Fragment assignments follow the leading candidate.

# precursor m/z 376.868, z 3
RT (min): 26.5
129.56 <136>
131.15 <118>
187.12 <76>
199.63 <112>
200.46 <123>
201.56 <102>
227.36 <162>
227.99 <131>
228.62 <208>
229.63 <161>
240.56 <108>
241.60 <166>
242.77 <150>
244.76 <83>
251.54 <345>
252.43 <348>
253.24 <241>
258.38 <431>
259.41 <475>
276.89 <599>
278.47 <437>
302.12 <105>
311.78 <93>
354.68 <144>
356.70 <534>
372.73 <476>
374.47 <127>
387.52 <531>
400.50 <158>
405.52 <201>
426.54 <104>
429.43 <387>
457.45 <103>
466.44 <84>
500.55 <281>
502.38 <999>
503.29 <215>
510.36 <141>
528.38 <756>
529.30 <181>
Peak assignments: 405.52 (y3), 502.38 (y4), 429.43 (b5), 528.38 (b6), 503.29 (y4 isotope), 529.30 (b6 isotope)
Leading candidate: AGKDGVVPEEK (0.99)
Bonds covered: 4 of 10

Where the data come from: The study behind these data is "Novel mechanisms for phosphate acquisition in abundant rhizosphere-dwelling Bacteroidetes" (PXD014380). The sample originates from Flavobacterium sp. 316. The sample: strain: DSM2064 (UW101); treatment: phosphate replete; dose: 1.4 mM KH2PO4; medium: Minimal A medium with glucose. Enzymatic digestion was performed using trypsin. Acquisition instrument: Orbitrap Fusion ETD. Fragment tolerance: 0.5 m/z.